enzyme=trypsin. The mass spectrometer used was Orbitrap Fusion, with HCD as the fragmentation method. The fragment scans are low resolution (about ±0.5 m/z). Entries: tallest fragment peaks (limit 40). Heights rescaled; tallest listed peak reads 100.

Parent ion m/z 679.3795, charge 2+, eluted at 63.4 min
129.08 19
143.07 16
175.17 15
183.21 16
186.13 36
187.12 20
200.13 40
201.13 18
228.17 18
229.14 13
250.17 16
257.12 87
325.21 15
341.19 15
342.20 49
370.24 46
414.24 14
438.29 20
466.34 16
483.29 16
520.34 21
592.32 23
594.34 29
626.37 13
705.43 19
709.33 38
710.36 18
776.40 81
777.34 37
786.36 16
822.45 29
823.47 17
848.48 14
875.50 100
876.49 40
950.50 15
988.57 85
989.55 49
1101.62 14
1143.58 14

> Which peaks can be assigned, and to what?
y1-H2O (129.08); b2 (143.07); y2 (250.17); b3 (257.12); a4 (342.20); b4 (370.24); y8^2+ (438.29); b5-NH3 (466.34); b5 (483.29); y7 (776.40); y7 M+1 (777.34); y8 (875.50); y8 M+1 (876.49); y9 (988.57); y9 M+1 (989.55); y10 (1101.62)

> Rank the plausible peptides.
AANILVGENLICK
ID confidence: very high, 99%
Not ruled out: none in contention

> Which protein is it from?
Tyrosine-protein kinase Yes (Yes1, Q04736), residues 397 to 409.

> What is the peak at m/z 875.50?
mz=875.50; ion=y8; description=the last 8 residues (VGENLICK), charge 1+

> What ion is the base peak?
The peak at m/z 875.50 belongs to y8, i.e. the last 8 residues (VGENLICK), charge 1+.

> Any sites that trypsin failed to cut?
Missed sites: 0.